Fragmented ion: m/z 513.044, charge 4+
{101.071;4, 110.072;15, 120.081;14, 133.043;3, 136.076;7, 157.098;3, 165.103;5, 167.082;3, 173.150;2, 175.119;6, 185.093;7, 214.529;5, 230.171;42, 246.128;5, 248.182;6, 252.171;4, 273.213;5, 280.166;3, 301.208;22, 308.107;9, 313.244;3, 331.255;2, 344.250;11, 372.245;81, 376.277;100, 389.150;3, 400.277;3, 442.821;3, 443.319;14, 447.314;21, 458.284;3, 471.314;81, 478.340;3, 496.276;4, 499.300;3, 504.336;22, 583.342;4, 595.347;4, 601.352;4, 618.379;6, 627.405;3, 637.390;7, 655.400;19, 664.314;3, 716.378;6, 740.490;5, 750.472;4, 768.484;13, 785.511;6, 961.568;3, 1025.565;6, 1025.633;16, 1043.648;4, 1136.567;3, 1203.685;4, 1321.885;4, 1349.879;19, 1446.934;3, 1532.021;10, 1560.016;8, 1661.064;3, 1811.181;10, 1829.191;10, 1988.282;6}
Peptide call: AAVPSIK[+229.1629]FC[+57.0215]LDNGAK[+229.1629]
Match probability: 90%
Close rivals: none in contention
Explained intensity: 35%
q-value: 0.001
Protein match: Phosphoglycerate kinase 1 (PGK1, P00558)
Neutral mass: 2048.147 Da
Order taken from the database: A1-F8, L10-D11
What each peak is:
- 376.277: y1
- 447.314: y2
- 504.336: y3
- 618.379: y4
- 1043.648: b8
- 1203.685: b9
- 601.352: y4-17
- 716.378: y5-17
- 1136.567: y8-17
- 1025.633: b8-18
- 389.150: int(C[+57.0215]LD)
- 120.081: Imm-F
- 133.043: Imm-C(cam)
- 230.171: intact tag

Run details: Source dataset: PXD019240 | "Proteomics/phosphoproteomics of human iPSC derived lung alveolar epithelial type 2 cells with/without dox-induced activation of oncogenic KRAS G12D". Sample from Homo sapiens. The sample: strain: iPSC line with NKX2-1 GFP and SFTPC tdTomato reporters; material: iPSC-derived alveolar epithelial type 2 cells; genotype: doxycycline-inducible KRAS G12D in AAVS1; extract: whole proteome; tmt mix: doxycycline vs vehicle. Proteolysis: trypsin. The measurements were made on Q Exactive HF-X. Fragment m/z values are singly charged equivalents where a charge could be assigned, and as recorded otherwise.